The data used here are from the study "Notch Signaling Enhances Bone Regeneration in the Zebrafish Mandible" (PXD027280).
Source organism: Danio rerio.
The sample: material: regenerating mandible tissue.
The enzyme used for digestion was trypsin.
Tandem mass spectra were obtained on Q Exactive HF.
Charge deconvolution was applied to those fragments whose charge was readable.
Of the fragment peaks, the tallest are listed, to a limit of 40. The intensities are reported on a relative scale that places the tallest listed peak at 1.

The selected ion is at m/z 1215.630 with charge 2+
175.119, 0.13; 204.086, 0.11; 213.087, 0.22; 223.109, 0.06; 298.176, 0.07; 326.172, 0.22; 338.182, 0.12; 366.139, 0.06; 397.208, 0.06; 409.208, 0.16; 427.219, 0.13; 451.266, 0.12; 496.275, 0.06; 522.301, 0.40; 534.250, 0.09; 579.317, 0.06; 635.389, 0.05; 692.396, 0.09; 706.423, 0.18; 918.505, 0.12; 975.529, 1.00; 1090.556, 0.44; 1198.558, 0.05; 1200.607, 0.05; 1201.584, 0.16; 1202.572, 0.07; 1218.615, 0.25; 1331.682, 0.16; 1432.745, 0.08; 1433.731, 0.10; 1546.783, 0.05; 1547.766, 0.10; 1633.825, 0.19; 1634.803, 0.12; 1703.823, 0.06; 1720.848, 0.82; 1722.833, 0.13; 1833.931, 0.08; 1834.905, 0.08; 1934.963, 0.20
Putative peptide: VAPDITISSNTIQN[Deamidated]GPDAIALYR
Reliability: firm
PTMs: deamidation on N14
Backbone bonds with an ion: 17 of 22
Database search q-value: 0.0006
Source protein: Uncharacterized protein si:ch211-183d21.1 (si:ch211-183d21.1, A0AC58ISJ4)
Observed mass: 2429.245 Da
Order not shown by the fragments: V1-I5, P16-D17
Peak annotations:
y1+	175.119
PD internal	213.087
PDI internal	326.172
y2+	338.182
APDI internal	397.208
PDIT internal	427.219
y3+	451.266
b5+	496.275
y4+	522.301
b6-H2O+	579.317
y5+	635.389
b7-H2O+	692.396
y6+	706.423
y8+	918.505
y9+	975.529
y10+	1090.556
y11-H2O+	1200.607
y11-NH3+	1201.584
y11+	1218.615
y12+	1331.682
y13+	1432.745
y14+	1546.783
y15+	1633.825
y16-NH3+	1703.823
y16+	1720.848
y17+	1833.931
y18+	1934.963